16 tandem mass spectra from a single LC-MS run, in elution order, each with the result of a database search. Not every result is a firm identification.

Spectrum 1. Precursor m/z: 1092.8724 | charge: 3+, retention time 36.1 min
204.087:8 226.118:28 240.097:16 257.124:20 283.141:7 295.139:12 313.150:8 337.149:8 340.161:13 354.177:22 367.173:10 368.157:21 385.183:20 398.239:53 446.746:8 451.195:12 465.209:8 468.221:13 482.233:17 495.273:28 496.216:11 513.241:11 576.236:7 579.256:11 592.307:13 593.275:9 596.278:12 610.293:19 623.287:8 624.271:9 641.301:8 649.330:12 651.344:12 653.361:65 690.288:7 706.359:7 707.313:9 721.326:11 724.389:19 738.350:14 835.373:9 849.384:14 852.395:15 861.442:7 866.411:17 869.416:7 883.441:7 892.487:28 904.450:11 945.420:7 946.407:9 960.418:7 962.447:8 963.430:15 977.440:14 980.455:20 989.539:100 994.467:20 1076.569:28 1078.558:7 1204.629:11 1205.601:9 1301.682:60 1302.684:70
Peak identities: 226.118 [PQ internal], 257.124 [QQ internal], 283.141 [GPQ internal], 313.150 [PGAS internal], 340.161 [b4], 354.177 [PQQ internal], 385.183 [QQQ internal], 398.239 [y4], 446.746 [y10++], 451.195 [b5-NH3], 468.221 [b5], 482.233 [PQQQ internal], 495.273 [y11++], 513.241 [QQQQ internal], 579.256 [b6-NH3], 596.278 [b6], 610.293 [PQQQQ internal], 651.344 [y15++], 653.361 [y7], 707.313 [b7-NH3], 738.350 [PQQQQQ internal], 835.373 [b8-NH3], 852.395 [b8], 892.487 [y10], 962.447 [b9-H2O], 963.430 [b9-NH3], 980.455 [b9], 989.539 [y11], 1076.569 [y12], 1204.629 [y14], 1301.682 [y15], 1302.684 [y15 13C]
Rank 1: GGPQQQQQQPQQQQQQQPGASPPAAPSAPGPK at M+2, probability 50%; else GGPQQQQQQPQQQQQ[Deamidated]QQPGASPPAAPSAPGPK at M+1, probability 5%; else GGPQQQQQQPQQQ[Deamidated]QQQQPGASPPAAPSAPGPK at M+1, probability 5%; else GGPQQQQQQPQQQQQQ[Deamidated]QPGASPPAAPSAPGPK at M+1, probability 5%; else none of these, probability 35%

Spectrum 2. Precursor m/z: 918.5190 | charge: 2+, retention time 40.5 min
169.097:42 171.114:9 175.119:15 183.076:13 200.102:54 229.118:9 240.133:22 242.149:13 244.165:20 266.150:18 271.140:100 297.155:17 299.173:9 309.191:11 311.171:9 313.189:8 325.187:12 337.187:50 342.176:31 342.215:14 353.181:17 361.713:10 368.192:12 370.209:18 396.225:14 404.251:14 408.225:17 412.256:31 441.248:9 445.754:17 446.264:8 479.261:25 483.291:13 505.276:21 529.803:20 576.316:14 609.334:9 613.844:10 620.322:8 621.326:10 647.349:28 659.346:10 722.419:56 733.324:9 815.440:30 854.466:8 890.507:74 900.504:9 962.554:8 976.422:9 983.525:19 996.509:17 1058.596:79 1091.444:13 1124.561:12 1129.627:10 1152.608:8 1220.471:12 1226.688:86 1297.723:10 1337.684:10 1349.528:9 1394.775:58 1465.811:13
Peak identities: 169.097 [AP internal], 171.114 [AV internal], 183.076 [b2-NH3], 200.102 [b2], 240.133 [APA internal], 242.149 [AVA internal], 244.165 [y2], 266.150 [PAP internal], 271.140 [b3], 299.173 [QAV internal], 311.171 [APAA internal], 337.187 [APAP internal], 342.215 [a4], 353.181 [b4-NH3], 370.209 [b4], 408.225 [PAPAA internal], 412.256 [y4], 441.248 [b5], 445.754 [y10++], 479.261 [PAPAAA internal], 483.291 [y5], 505.276 [PAPAPA internal], 529.803 [y12++], 609.334 [b7], 613.844 [y14++], 722.419 [y8], 890.507 [y10], 1058.596 [y12], 1129.627 [y13], 1226.688 [y14], 1297.723 [y15], 1394.775 [y16], 1465.811 [y17]
Rank 1: AQAVAPAPAPAPAPAAAPAPK at M+1, probability 99%
Chemical formula: C84H135N23O23 | Monoisotopic mass: 1834.0101 Da | Explained intensity: 70% | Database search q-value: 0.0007

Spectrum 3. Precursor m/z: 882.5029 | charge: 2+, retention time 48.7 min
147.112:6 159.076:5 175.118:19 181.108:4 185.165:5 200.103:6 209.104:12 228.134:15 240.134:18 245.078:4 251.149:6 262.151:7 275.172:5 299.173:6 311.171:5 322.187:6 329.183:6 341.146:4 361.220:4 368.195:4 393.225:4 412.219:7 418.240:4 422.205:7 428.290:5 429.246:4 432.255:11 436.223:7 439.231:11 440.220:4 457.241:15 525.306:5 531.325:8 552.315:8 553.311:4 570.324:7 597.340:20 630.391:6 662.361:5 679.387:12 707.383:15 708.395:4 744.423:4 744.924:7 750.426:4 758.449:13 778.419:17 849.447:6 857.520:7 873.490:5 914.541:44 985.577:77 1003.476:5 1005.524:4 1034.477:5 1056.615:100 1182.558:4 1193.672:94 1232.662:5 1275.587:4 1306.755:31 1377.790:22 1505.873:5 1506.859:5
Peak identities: 159.076 [b2], 175.118 [y1], 181.108 [HA-CO internal], 200.103 [QA internal], 209.104 [HA internal], 228.134 [VQ internal], 240.134 [b3-H2O], 251.149 [LH internal], 262.151 [y2], 299.173 [VQA internal], 311.171 [TVQ-H2O internal], 322.187 [ALH internal], 329.183 [TVQ internal], 361.220 [y3], 368.195 [b4-H2O], 393.225 [ALHA internal], 429.246 [a5], 432.255 [y4], 439.231 [b5-H2O], 457.241 [b5], 531.325 [y5], 552.315 [b6-H2O], 570.324 [b6], 597.340 [y12++], 630.391 [y6], 679.387 [a7], 707.383 [b7], 744.423 [y15-H2O++], 744.924 [y15-NH3++], 750.426 [a8], 758.449 [y7], 778.419 [b8], 849.447 [b9], 857.520 [y8], 873.490 [parent-NH3++], 914.541 [y9], 985.577 [y10], 1056.615 [y11], 1193.672 [y12], 1232.662 [b13], 1306.755 [y13], 1377.790 [y14]
Rank 1: GTVQALHAAGVQVVAVSR at M+1, probability 99%
Chemical formula: C76H131N25O23 | Monoisotopic mass: 1761.9850 Da | Explained intensity: 86% | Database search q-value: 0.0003

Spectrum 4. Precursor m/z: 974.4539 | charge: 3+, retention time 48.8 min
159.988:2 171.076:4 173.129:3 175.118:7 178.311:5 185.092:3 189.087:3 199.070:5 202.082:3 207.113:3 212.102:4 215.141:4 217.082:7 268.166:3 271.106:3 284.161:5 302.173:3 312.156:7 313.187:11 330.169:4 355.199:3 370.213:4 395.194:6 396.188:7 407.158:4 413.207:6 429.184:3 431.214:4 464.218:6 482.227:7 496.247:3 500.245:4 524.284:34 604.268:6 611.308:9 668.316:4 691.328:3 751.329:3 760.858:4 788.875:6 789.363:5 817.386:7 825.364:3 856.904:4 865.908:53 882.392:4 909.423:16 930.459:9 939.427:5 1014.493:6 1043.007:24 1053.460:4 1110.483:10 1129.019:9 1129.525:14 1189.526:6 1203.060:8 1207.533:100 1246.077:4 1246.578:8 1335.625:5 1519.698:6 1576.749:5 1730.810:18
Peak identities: 175.118 [y1], 185.092 [SP internal], 189.087 [a2], 199.070 [b2-H2O], 202.082 [GGS internal], 212.102 [PGG internal], 215.141 [LT internal], 217.082 [b2], 268.166 [GPL internal], 302.173 [a3], 312.156 [b3-H2O], 313.187 [PSK internal], 330.169 [b3], 355.199 [GPLS internal], 396.188 [PGGPS internal], 407.158 [SFGN[Deamidated] internal], 413.207 [b4-H2O], 431.214 [b4], 500.245 [b5-H2O], 524.284 [PGGPSK internal], 604.268 [y15++], 668.316 [y16++], 751.329 [y8-NH3], 788.875 [y19++], 817.386 [y20++], 825.364 [y9], 856.904 [y21-H2O++], 865.908 [y21++], 882.392 [y10], 909.423 [y22++], 939.427 [y11], 1014.493 [y24++], 1043.007 [y25++], 1053.460 [y13], 1110.483 [y14], 1129.019 [y27++], 1129.525 [y27++ 13C], 1189.526 [y15-H2O], 1207.533 [y15], 1246.077 [y29++], 1246.578 [y29++ 13C], 1335.625 [y16], 1519.698 [y18], 1576.749 [y19], 1730.810 [y21]
Rank 1: ESLTSFGN[Deamidated]GPLSPGGPSKPGGGGGGSGSSSTSR, probability 90%
Chemical formula: C119H189N37O49 | Monoisotopic mass: 2920.3435 Da | Explained intensity: 83%

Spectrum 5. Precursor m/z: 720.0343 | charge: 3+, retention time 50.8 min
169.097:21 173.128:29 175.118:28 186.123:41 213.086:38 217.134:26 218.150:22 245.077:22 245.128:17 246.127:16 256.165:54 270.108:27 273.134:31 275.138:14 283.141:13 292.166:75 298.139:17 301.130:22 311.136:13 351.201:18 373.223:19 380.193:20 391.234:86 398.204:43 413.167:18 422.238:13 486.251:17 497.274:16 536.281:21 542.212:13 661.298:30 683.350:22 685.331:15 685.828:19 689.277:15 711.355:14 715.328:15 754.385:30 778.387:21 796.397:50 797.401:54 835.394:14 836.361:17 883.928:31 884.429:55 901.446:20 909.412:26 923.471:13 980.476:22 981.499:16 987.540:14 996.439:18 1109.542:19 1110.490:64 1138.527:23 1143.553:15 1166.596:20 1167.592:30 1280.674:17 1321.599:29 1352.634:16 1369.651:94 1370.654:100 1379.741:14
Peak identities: 270.108 [PDG internal], 275.138 [b2-NH3], 292.166 [b2], 351.201 [y3], 373.223 [b3-H2O], 391.234 [b3], 398.204 [PDGK internal], 422.238 [y4], 536.281 [y5], 683.350 [y6], 685.331 [y12++], 685.828 [y12++ 13C], 754.385 [y7], 835.394 [y15++], 883.928 [y16++], 884.429 [y8-NH3], 901.446 [y8], 1143.553 [y10], 1352.634 [y12-NH3], 1369.651 [y12], 1370.654 [y12 13C]
Rank 1: YKVPDGKPENQFAFNAGFK at M+1, probability 99%
Chemical formula: C101H145N25O28 | Monoisotopic mass: 2156.0691 Da | Explained intensity: 42% | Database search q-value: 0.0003

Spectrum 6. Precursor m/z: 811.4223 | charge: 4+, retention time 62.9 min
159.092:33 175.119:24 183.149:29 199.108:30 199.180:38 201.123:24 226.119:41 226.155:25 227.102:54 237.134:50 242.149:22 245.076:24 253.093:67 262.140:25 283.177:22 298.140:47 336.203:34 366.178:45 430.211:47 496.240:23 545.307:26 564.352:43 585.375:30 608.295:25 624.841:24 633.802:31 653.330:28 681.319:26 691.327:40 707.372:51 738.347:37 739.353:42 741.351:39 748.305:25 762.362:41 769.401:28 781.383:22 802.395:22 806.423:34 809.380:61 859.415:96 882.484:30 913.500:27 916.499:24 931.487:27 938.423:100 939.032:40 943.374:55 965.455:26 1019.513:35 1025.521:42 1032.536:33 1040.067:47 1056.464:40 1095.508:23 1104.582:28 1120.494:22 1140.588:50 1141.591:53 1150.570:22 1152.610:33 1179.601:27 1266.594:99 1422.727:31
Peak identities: 201.123 [y2-NH3], 226.119 [PAG internal], 237.134 [b2], 283.177 [GPK internal], 298.140 [AEP internal], 336.203 [b3], 430.211 [y9++], 681.319 [b6], 691.327 [y7], 738.347 [b7], 739.353 [b7 13C], 762.362 [y8], 781.383 [a8], 809.380 [b8], 859.415 [y9], 938.423 [b9], 1025.521 [y11-H2O], 1140.588 [y12], 1141.591 [y12 13C], 1152.610 [y23++]
Rank 1: VHVSEEGAEPEAMLQVLGPKPALPAGAEDTAK at M+1, probability 55%; else VHVSEEGAEPEAMLQ[Deamidated]VLGPKPALPAGAEDTAK, probability 35%

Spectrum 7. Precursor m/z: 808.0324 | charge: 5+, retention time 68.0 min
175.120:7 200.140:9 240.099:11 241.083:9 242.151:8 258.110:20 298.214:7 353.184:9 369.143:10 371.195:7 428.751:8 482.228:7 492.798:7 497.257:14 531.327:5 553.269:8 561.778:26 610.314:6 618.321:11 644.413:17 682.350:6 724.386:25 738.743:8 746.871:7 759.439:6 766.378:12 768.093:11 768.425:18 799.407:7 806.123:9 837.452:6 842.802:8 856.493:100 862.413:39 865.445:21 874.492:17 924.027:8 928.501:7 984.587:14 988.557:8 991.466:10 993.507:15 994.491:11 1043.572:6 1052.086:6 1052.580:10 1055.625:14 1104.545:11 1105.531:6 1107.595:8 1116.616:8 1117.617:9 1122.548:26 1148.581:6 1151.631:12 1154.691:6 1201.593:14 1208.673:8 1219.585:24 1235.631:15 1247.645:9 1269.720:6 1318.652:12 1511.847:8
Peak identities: 175.120 [y1], 200.140 [AK internal], 240.099 [QE-H2O internal], 242.151 [LQ internal], 258.110 [QE internal], 353.184 [QEL-H2O internal], 371.195 [QEL internal], 428.751 [y8++], 492.798 [y9++], 497.257 [b8++], 531.327 [y5], 553.269 [b9-NH3++], 561.778 [b9++], 618.321 [b10++], 644.413 [y6], 682.350 [b11++], 746.871 [b12++], 759.439 [y7], 766.378 [b6], 768.093 [y21+++], 768.425 [y21+++ 13C], 837.452 [a7], 856.493 [y8], 865.445 [b7], 874.492 [y16++], 924.027 [y17++], 984.587 [y9], 993.507 [b8], 1043.572 [y19-NH3++], 1052.086 [y19++], 1052.580 [y19++ 13C], 1055.625 [y10], 1104.545 [b9-H2O], 1107.595 [y20-NH3++], 1122.548 [b9], 1151.631 [y21++], 1154.691 [y11], 1235.631 [b10], 1269.720 [y12], 1318.652 [b22-NH3++], 1511.847 [y14]
Rank 1: KIHEEEVQELQEQLAQQQVHVELDVAKPDLTAALR at M+1, probability 95%
Chemical formula: C175H288N50O59 | Monoisotopic mass: 4034.1073 Da | Explained intensity: 68% | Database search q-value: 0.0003

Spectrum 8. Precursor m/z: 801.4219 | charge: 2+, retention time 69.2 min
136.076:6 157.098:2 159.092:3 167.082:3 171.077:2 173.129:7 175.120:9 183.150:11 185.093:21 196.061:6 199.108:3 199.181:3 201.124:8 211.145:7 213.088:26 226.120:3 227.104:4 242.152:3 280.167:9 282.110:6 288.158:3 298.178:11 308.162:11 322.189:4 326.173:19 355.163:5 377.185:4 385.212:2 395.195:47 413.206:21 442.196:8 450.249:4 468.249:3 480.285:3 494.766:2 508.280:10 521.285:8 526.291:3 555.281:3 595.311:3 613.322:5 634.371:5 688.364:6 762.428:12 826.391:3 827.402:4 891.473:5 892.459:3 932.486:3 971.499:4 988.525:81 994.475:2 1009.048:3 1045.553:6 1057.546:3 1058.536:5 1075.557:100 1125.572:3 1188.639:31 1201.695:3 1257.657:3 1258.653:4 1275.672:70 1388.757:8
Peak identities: 173.129 [IS-CO internal], 175.120 [y1], 183.150 [PI-CO internal], 185.093 [a2], 199.108 [PE-CO internal], 201.124 [IS internal], 211.145 [PI internal], 213.088 [b2], 227.104 [PE internal], 242.152 [QL internal], 288.158 [SIS internal], 298.178 [a3], 308.162 [b3-H2O], 322.189 [y2], 326.173 [b3], 355.163 [PEQ internal], 385.212 [a4], 395.195 [b4-H2O], 413.206 [b4], 442.196 [SPEQ internal], 450.249 [y3], 468.249 [PEQL internal], 494.766 [y8++], 508.280 [b5-H2O], 521.285 [y4], 526.291 [b5], 595.311 [b6-H2O], 613.322 [b6], 634.371 [y5], 762.428 [y6], 891.473 [y7], 971.499 [y8-NH3], 988.525 [y8], 1057.546 [y9-H2O], 1058.536 [y9-NH3], 1075.557 [y9], 1188.639 [y10], 1257.657 [y11-H2O], 1258.653 [y11-NH3], 1275.672 [y11], 1388.757 [y12]
Rank 1: DPISISPEQLAQFR at M+1, probability 99%
Chemical formula: C71H113N19O23 | Monoisotopic mass: 1599.8257 Da | Explained intensity: 87% | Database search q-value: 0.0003

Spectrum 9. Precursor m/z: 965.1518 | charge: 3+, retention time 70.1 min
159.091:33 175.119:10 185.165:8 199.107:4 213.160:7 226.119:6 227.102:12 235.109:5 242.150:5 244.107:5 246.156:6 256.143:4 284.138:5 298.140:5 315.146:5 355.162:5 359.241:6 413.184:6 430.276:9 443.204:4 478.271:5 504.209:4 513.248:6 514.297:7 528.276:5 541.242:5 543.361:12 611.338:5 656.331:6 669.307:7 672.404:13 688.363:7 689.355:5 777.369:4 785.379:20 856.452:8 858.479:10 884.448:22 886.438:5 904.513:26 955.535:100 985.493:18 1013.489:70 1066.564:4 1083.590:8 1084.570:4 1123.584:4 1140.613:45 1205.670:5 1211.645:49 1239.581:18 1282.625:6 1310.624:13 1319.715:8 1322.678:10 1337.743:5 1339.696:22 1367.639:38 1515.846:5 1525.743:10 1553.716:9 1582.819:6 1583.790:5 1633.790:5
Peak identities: 159.091 [Imm-W], 175.119 [y1], 199.107 [EP-CO internal], 226.119 [QP internal], 227.102 [EP internal], 244.107 [GW internal], 246.156 [y2], 256.143 [PW-CO internal], 284.138 [PW internal], 298.140 [PEA internal], 315.146 [WQ internal], 355.162 [PEAG internal], 359.241 [y3], 413.184 [PWE internal], 430.276 [y4], 443.204 [AGWQ internal], 478.271 [y8++], 528.276 [b4], 541.242 [QPWE internal], 543.361 [y5], 656.331 [b5], 672.404 [y6], 777.369 [b13++], 785.379 [b6], 856.452 [a7], 858.479 [y7], 884.448 [b7], 955.535 [y8], 985.493 [a8], 1013.489 [b8], 1066.564 [y9-NH3], 1083.590 [y9], 1123.584 [y10-NH3], 1140.613 [y10], 1211.645 [y11], 1239.581 [b10], 1282.625 [a11], 1310.624 [b11], 1322.678 [y12-NH3], 1339.696 [y12], 1367.639 [b12], 1553.716 [b13], 1582.819 [y14]
Rank 1: RELEQEVEPEAGWQAGQPWELALAR at M+1, probability 99%
Chemical formula: C128H194N36O41 | Monoisotopic mass: 2891.4202 Da | Explained intensity: 82% | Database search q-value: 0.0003

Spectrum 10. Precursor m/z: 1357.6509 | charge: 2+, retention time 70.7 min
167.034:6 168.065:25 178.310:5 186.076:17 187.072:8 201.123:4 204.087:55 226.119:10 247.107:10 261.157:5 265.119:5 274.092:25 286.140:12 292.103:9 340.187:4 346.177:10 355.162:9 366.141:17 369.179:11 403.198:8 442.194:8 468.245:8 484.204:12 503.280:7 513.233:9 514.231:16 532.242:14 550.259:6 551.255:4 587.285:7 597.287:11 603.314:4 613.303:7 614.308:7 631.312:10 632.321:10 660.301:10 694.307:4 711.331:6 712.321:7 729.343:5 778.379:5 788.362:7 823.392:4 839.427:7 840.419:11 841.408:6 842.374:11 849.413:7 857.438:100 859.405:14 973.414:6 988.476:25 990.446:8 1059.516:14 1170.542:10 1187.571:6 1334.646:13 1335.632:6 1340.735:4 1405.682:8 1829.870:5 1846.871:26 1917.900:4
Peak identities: 187.072 [b2], 201.123 [TV internal], 226.119 [PQ internal], 247.107 [YT-H2O internal], 261.157 [y2], 265.119 [YT internal], 286.140 [b3], 355.162 [PQE internal], 442.194 [PTNE internal], 484.204 [PQEE internal], 503.280 [y4], 513.233 [PTNEA internal], 532.242 [b5-H2O], 550.259 [b5], 597.287 [PQEEL internal], 614.308 [y5-H2O], 631.312 [b6-H2O], 632.321 [y5], 660.301 [PTNEAF internal], 711.331 [PQEELN internal], 778.379 [b7-H2O], 839.427 [y7-H2O], 840.419 [y7-NH3], 849.413 [b8-H2O], 857.438 [y7], 988.476 [y8], 1059.516 [y9], 1170.542 [y10-NH3], 1187.571 [y10], 1334.646 [y11], 1405.682 [y12], 1846.871 [y16], 1917.900 [y17]
Rank 1: EGVYTVFAPTNEAFQAMPQEELNK at M+1, probability 99%
Chemical formula: C121H181N29O40S | Monoisotopic mass: 2712.2741 Da | Explained intensity: 56% | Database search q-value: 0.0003

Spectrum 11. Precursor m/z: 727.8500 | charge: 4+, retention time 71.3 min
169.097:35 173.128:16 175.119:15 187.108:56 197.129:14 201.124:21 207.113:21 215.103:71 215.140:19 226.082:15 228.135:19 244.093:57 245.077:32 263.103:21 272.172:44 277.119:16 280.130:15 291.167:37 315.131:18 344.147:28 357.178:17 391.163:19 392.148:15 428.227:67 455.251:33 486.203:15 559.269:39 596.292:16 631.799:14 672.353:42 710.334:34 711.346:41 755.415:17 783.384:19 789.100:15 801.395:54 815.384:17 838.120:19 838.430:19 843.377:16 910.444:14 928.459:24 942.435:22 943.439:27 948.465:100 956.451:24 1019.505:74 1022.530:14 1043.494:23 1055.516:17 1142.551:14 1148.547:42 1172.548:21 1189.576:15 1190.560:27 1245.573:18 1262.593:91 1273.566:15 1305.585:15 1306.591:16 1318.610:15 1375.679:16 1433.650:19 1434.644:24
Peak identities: 173.128 [VT-CO internal], 187.108 [a2], 201.124 [VT internal], 215.103 [b2], 228.135 [NL internal], 244.093 [DQ internal], 245.077 [DE internal], 263.103 [FD internal], 277.119 [EF internal], 291.167 [y3], 315.131 [NEA internal], 344.147 [b3], 357.178 [DQI internal], 391.163 [FDQ internal], 392.148 [DEF internal], 428.227 [y4], 559.269 [y5], 631.799 [y11++], 672.353 [y6], 783.384 [y7-H2O], 801.395 [y7], 942.435 [b8], 943.439 [b8 13C], 948.465 [y8], 1019.505 [y9], 1055.516 [b9], 1142.551 [b10], 1148.547 [y10], 1245.573 [y11-NH3], 1262.593 [y11], 1375.679 [y12]
Rank 1: VDEFVTHNLSFDQINEAFELMHSGK at M+1, probability 99%
Chemical formula: C129H191N33O42S | Monoisotopic mass: 2906.3545 Da | Explained intensity: 62% | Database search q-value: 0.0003

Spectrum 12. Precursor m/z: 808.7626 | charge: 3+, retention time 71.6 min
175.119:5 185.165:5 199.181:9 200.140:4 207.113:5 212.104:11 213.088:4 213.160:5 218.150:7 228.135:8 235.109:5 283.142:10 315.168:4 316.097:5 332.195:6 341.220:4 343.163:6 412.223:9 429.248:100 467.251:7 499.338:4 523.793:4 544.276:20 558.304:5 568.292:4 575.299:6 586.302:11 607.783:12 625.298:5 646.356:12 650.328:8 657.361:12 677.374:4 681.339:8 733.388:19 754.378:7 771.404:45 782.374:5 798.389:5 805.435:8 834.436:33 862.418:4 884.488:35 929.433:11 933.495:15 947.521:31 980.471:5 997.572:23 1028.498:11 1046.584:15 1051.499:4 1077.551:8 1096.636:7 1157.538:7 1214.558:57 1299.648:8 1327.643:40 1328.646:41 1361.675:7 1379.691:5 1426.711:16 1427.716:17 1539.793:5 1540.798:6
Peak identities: 185.165 [LV-CO internal], 200.140 [y2-H2O], 207.113 [a2], 212.104 [PN internal], 213.088 [PD internal], 213.160 [LV internal], 218.150 [y2], 228.135 [IN internal], 235.109 [b2], 283.142 [PNA internal], 315.168 [y3-NH3], 332.195 [y3], 341.220 [LIN internal], 343.163 [NID internal], 412.223 [y4-NH3], 429.248 [y4], 544.276 [y5], 558.304 [a5], 568.292 [b5-H2O], 586.302 [b5], 607.783 [b11++], 657.361 [y6], 754.378 [y7-NH3], 771.404 [y7], 798.389 [b7], 884.488 [y8], 997.572 [y9], 1028.498 [b9], 1096.636 [y10], 1157.538 [b10], 1214.558 [b11], 1299.648 [a12], 1327.643 [b12], 1328.646 [b12 13C], 1426.711 [b13], 1427.716 [b13 13C], 1539.793 [b14], 1540.798 [b14 13C]
Rank 1: YALTHPDMVEGLVLINIDPNAK at M+1, probability 99%
Chemical formula: C109H175N27O33S | Monoisotopic mass: 2422.2566 Da | Explained intensity: 70% | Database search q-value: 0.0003

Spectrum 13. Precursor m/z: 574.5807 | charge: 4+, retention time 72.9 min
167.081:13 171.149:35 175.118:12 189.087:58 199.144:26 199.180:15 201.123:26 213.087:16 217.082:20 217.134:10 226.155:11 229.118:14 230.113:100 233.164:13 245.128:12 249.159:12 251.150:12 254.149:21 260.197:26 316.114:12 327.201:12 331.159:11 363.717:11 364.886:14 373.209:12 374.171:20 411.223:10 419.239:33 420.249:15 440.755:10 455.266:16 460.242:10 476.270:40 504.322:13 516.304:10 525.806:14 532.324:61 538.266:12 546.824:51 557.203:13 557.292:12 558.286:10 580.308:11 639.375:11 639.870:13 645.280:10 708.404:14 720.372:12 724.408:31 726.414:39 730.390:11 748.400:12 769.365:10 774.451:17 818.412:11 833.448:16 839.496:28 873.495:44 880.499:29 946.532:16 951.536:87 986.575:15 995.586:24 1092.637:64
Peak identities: 189.087 [a2], 217.082 [b2], 254.149 [PGV internal], 260.197 [y2], 364.886 [y10+++], 419.239 [PALH internal], 420.249 [y7++], 455.266 [IPPF internal], 516.304 [y14+++], 532.324 [PALHI internal], 546.824 [y10++], 639.375 [y5], 708.404 [y6-H2O], 726.414 [y6], 730.390 [b7-H2O], 748.400 [b7], 839.496 [y7], 995.586 [y9], 1092.637 [y10]
Rank 1: DTPALHIPPFIPGVLSEHLLK at M+1, probability 90%
Chemical formula: C109H172N26O28 | Monoisotopic mass: 2293.2834 Da | Explained intensity: 38% | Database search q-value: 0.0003

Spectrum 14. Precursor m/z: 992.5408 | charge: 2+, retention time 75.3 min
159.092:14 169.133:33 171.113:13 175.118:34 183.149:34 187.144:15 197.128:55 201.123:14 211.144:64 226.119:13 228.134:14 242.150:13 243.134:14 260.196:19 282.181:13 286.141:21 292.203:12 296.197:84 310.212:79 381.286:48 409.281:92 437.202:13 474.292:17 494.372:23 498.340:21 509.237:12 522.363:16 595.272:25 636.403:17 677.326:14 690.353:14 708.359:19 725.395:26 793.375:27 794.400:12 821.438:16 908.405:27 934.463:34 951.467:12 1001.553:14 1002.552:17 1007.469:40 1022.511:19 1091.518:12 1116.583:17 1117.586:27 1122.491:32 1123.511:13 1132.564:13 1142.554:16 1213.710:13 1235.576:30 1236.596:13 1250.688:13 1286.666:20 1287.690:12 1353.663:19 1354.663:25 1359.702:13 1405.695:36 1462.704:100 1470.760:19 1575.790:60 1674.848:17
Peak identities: 169.133 [PV-CO internal], 171.113 [IG internal], 183.149 [a2], 197.128 [PV internal], 211.144 [b2], 228.134 [IGG internal], 260.196 [y2], 292.203 [b3-H2O], 296.197 [PVV internal], 310.212 [b3], 381.286 [a4], 409.281 [b4], 474.292 [y4], 494.372 [a5], 522.363 [b5], 636.403 [b7], 793.375 [y7], 908.405 [y8], 1007.469 [y9], 1122.491 [y10], 1235.576 [y11], 1405.695 [y13], 1462.704 [y14], 1575.790 [y15], 1674.848 [y16]
Rank 1: LPVVIGGLLDVDCSEDVIK, probability 99%
Chemical formula: C88H150N20O29S | Monoisotopic mass: 1983.0598 Da | Explained intensity: 60% | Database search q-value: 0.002

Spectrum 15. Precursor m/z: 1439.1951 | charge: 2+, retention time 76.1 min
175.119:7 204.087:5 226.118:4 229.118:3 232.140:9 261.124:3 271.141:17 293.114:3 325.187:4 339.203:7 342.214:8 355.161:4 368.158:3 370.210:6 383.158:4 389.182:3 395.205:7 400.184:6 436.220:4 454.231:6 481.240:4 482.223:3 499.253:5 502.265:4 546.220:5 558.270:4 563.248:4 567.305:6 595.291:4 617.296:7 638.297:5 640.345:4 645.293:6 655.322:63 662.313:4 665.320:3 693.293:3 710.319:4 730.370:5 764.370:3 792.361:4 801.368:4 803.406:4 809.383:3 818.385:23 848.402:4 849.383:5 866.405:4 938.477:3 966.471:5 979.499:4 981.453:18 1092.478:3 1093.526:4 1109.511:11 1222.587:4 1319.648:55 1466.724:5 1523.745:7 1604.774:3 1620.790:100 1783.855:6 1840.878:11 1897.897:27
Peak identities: 175.119 [y1], 229.118 [VE internal], 232.140 [y2], 261.124 [YP internal], 271.141 [b3], 293.114 [EY internal], 339.203 [PLQ internal], 342.214 [a4], 370.210 [b4], 395.205 [y3], 400.184 [GNVE internal], 481.240 [b5-H2O], 482.223 [b5-NH3], 499.253 [b5], 502.265 [PLQY internal], 558.270 [y4], 638.297 [y5-NH3], 640.345 [PGFPLQ internal], 645.293 [b6-NH3], 655.322 [y5], 662.313 [b6], 792.361 [b7-NH3], 801.368 [y6-NH3], 809.383 [b7], 818.385 [y6], 848.402 [b8-H2O], 849.383 [b8-NH3], 866.405 [b8], 979.499 [b9], 981.453 [y7], 1092.478 [y8-NH3], 1093.526 [b11], 1109.511 [y8], 1222.587 [y9], 1319.648 [y10], 1466.724 [y11], 1523.745 [y12], 1620.790 [y13], 1783.855 [y14], 1840.878 [y15], 1897.897 [y16]
Rank 1: VGNVEYFGLGGYPGFPLQYYPYYGR at M+1, probability 99%
Chemical formula: C141H186N30O36 | Monoisotopic mass: 2875.3646 Da | Explained intensity: 83% | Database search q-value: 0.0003

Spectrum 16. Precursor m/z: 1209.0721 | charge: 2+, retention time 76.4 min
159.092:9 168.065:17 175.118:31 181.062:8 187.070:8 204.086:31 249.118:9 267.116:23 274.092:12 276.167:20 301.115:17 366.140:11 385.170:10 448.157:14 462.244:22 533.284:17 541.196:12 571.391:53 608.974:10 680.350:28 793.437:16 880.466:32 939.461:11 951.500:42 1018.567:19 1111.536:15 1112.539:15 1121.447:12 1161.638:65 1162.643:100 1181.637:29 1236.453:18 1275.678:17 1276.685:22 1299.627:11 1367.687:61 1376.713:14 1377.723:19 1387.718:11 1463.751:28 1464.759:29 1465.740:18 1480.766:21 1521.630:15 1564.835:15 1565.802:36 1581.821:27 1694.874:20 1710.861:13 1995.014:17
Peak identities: 159.092 [Imm-W], 175.118 [y1], 267.116 [a2], 276.167 [y2], 462.244 [y3], 533.284 [y4], 680.350 [y5], 793.437 [y6], 880.466 [y7], 951.500 [y8], 1161.638 [y10], 1162.643 [y10 13C], 1276.685 [y11], 1377.723 [y12], 1464.759 [y13], 1565.802 [y14]
Rank 1: MYQNGQETSTN[Deamidated]PIASIFAWTR at M+1, probability 65%; else MYQN[Deamidated]GQETSTNPIASIFAWTR at M+1, probability 20%; else none of these, probability 15%

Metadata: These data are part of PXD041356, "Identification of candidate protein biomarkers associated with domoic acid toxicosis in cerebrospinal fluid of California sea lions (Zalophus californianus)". The sample under study is from Zalophus californianus. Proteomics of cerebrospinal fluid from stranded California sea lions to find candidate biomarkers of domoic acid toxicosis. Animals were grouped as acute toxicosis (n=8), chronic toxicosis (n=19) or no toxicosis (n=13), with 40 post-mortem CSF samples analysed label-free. Enzyme: trypsin. The mass spectrometer used for acquisition was Orbitrap Fusion Lumos.